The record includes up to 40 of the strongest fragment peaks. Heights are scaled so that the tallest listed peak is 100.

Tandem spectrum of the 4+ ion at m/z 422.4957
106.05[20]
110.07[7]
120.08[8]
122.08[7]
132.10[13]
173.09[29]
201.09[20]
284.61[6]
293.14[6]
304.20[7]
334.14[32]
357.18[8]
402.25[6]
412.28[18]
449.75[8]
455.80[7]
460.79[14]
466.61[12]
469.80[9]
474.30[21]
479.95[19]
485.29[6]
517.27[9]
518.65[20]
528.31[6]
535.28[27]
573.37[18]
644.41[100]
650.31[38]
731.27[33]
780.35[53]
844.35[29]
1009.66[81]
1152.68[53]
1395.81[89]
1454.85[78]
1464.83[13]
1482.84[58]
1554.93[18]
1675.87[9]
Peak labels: 106.05 -> y1, 460.79 -> b8-H2O^2+, 469.80 -> b8^2+, 517.27 -> y5-H2O, 535.28 -> y5, 650.31 -> y6, 1152.68 -> b10, 1395.81 -> b12, 1454.85 -> a13, 1464.83 -> b13-H2O, 1482.84 -> b13
Match: SPRRKLISVDSRSVS
Match confidence: 90%
Other possibilities: none
Theoretical neutral mass: 1685.9537 Da
Error: +0.0 ppm
Matched intensity: 40%
Backbone bonds with an ion: 6 of 14
Protein's organism: Homo sapiens
Measured neutral mass: 1685.954 Da

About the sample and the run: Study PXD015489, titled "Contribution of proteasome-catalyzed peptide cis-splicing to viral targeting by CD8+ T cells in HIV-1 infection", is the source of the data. Sample origin: Homo sapiens. Which protease was used? None; the peptides were measured undigested. Mass spectrometer: Orbitrap Fusion Lumos.